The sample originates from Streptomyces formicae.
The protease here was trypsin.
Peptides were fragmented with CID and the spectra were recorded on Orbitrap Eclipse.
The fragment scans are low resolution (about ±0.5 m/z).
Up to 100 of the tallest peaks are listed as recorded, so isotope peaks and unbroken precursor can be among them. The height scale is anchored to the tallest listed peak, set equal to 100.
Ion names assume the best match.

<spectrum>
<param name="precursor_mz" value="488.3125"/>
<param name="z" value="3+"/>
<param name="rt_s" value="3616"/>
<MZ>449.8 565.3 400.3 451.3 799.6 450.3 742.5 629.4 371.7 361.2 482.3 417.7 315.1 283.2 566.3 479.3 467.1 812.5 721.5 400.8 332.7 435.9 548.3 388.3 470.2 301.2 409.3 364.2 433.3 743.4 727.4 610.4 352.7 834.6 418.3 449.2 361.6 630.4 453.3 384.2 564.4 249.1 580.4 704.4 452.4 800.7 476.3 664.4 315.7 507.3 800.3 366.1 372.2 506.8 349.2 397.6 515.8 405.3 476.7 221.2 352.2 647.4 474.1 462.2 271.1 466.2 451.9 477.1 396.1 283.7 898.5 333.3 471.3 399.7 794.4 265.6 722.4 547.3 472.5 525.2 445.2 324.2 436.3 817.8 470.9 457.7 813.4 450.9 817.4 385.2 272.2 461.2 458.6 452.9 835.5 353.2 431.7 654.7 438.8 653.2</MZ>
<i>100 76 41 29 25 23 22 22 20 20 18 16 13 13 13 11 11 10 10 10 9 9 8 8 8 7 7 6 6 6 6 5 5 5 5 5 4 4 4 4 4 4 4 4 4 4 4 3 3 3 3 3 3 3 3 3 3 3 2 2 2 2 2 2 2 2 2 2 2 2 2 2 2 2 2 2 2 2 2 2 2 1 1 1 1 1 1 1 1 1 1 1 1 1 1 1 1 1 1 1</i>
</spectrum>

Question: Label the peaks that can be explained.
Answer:
* 451.3 = y_1 +K(tmtpro)
* 565.3 = y_2 +N
* 283.2 = y_2^2+
* 664.4 = y_3 +V
* 332.7 = y_3^2+
* 721.5 = y_4 +G
* 361.2 = y_4^2+
* 834.6 = y_5 +I
* 417.7 = y_5^2+
* 515.8 = y_7^2+ +PV
* 433.3 = b_1 +(tmtpro)-Q
* 629.4 = b_3 +PV
* 742.5 = b_4 +I
* 371.7 = b_4^2+
* 799.6 = b_5 +G
* 400.3 = b_5^2+
* 449.8 = b_6^2+ +V
* 548.3 = y_2-NH3
* 647.4 = y_3-NH3
* 405.3 = a_1
* 482.3 = precursor-H2O^3+
* 566.3 = y_2 M+1
* 630.4 = b_3 M+1
* 722.4 = y_4 M+1
* 743.4 = b_4 M+1
* 835.5 = y_5 M+1

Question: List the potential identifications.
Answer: (tmtpro)-QPVIGVNK(tmtpro) (prob. 0.99)

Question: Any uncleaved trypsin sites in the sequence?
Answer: No missed cleavages.